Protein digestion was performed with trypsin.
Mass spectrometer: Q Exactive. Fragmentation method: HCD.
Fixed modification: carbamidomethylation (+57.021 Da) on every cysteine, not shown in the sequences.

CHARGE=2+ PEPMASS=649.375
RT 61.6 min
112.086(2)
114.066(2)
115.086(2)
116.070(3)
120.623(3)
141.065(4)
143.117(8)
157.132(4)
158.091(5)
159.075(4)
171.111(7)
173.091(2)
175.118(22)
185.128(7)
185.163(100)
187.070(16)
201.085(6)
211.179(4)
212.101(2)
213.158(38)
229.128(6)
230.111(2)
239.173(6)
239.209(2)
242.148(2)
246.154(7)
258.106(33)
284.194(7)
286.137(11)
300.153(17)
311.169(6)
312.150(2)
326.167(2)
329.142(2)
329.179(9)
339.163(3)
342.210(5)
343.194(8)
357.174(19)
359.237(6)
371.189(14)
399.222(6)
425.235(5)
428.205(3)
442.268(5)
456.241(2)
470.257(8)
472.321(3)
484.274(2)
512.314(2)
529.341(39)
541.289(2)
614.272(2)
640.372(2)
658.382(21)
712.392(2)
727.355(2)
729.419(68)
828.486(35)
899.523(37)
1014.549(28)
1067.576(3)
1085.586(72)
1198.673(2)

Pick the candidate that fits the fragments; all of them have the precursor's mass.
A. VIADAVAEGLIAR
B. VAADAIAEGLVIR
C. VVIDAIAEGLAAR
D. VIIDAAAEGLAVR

A, sequence VIADAVAEGLIAR. Ion matches (b and y): 16 for A, 6 for B, 3 for C and 5 for D.

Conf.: confident, 99%
Interpreted peaks: 185.163 = a2 | 1085.586 = y11 | 729.419 = y7 | 529.341 = y5 | 213.158 = b2 | 899.523 = y9 | 828.486 = y8 | 258.106 = int(ADA) | 1014.549 = y10 | 175.118 = y1 | 658.382 = y6 | 357.174 = int(ADAV) | 300.153 = int(IAD) | 187.070 = int(AD) | 371.189 = int(IADA) | 286.137 = int(DAV) | 143.117 = int(AV-CO) | 470.257 = b5 | 171.111 = int(AV) | 284.194 = b3 | 246.154 = y2 | 185.128 = int(IA) | 399.222 = b4 | 229.128 = y2-NH3 | 359.237 = y3 | 201.085 = int(AE) | 158.091 = y1-NH3 | 342.210 = y3-NH3 | 157.132 = int(IA-CO) | 159.075 = int(AD-CO) | 472.321 = y4 | 1067.576 = y11-H2O | 112.086 = immonium R-NH3 | 242.148 = int(AVA) | 1198.673 = y12 | 173.091 = int(AE-CO) | 712.392 = y7-NH3 | 512.314 = y5-NH3